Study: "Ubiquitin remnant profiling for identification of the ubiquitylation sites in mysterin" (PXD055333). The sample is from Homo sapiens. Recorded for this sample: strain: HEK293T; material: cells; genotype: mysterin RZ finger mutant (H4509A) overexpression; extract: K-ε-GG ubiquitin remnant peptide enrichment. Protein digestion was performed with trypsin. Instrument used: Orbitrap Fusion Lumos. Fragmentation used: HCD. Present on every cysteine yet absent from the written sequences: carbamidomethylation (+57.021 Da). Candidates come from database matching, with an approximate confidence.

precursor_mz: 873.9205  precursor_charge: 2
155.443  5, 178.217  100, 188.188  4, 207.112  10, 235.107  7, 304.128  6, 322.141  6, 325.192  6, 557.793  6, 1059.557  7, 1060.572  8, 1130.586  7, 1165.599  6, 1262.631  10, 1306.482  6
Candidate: AYSYPLNSYELK[GG]AN
Est. probability: 0.90
PTMs: a diglycine remnant of ubiquitin on K12 | Chemical formula: C79H115N19O26 | Calculated mass: 1745.8261 Da | Precursor error: +0.2 ppm | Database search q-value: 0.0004 | Protein's organism: Homo sapiens
Matched peaks:
1165.599  y9
1262.631  y10 +P
235.107  b2 +AY
322.141  b3 +S
304.128  b3-H2O
207.112  a2